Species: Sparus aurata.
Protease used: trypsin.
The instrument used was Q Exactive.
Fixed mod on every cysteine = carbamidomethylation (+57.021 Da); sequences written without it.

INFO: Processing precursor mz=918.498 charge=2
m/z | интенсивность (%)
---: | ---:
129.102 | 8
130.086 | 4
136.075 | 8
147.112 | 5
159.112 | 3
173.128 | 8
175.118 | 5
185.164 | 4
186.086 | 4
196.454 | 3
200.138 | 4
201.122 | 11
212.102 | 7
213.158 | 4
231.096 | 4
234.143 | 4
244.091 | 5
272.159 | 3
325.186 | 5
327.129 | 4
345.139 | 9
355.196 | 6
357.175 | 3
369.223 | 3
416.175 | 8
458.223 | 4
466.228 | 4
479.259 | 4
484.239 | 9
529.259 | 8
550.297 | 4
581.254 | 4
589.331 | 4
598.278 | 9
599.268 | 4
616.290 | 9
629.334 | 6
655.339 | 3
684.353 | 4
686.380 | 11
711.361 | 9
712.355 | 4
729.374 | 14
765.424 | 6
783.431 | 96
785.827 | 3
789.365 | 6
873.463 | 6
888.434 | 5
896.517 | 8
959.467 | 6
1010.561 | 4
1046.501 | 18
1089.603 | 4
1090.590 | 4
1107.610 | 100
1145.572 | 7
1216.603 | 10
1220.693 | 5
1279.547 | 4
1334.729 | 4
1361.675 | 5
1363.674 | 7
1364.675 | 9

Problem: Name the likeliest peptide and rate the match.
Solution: SIATENIPNLPPGGGLASK [99%]

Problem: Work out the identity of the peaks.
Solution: 1107.610 [y12], 783.431 [y9], 729.374 [b7], 201.122 [b2], 686.380 [y8], 598.278 [b6-18], 345.139 [int TEN], 484.239 [b5-18], 711.361 [b7-18], 616.290 [b6], 173.128 [a2], 129.102 [y1-18], 896.517 [y10], 416.175 [int ATEN], 212.102 [int PN], 765.424 [y9-18], 355.196 [b4-18], 147.112 [y1], 325.186 [int NIP], 244.091 [int EN], 1220.693 [y13], 1334.729 [y14], 1090.590 [y12-17], 599.268 [b6-17], 479.259 [int PPGGGL], 458.223 [int TENI], 1089.603 [y12-18], 1010.561 [y11], 327.129 [int TEN-18], 234.143 [y2], 130.086 [y1-17], 231.096 [int TE], 589.331 [y7], 272.159 [b3], 357.175 [int ENI]